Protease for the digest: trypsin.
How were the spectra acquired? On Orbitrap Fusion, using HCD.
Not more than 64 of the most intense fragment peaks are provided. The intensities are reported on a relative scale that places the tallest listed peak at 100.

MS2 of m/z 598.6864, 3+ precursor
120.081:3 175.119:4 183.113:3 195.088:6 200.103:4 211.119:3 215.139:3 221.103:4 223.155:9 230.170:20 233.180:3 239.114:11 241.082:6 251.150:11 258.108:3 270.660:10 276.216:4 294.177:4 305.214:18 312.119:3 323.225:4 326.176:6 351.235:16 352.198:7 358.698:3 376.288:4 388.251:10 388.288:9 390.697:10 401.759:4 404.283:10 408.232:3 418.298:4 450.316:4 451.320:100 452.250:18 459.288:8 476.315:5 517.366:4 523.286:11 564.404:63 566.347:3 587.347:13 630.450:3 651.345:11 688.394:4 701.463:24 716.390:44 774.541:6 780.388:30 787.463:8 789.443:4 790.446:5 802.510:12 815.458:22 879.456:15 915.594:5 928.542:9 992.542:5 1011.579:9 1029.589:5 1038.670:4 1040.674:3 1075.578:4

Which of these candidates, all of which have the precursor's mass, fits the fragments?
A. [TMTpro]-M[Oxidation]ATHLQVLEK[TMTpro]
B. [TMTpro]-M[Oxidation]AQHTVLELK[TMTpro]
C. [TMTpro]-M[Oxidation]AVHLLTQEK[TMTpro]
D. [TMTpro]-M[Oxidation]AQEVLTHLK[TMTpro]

D fits best. b and y ion matches: 3 for A, 5 for B, 3 for C and 13 for D.

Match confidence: 99%
Fragment matches: 451.320 y1; 564.404 y2; 716.390 b4-CH4SO; 780.388 b4; 701.463 y3; 815.458 b5-CH4SO; 452.250 b1; 305.214 tag ion; 351.235 y3²⁺; 879.456 b5; 587.347 b3-CH4SO; 802.510 y4; 251.150 int HL; 523.286 b2; 239.114 int TH; 651.345 b3; 223.155 int HL-CO; 928.542 b6-CH4SO; 459.288 b2-CH4SO; 352.198 int LTH; 1029.589 b7-CH4SO; 915.594 y5; 992.542 b6; 200.103 int AQ; 1075.578 b7-H2O; 221.103 int TH-H2O; 401.759 y4²⁺; 211.119 int TH-CO; 258.108 int QE; 215.139 int LT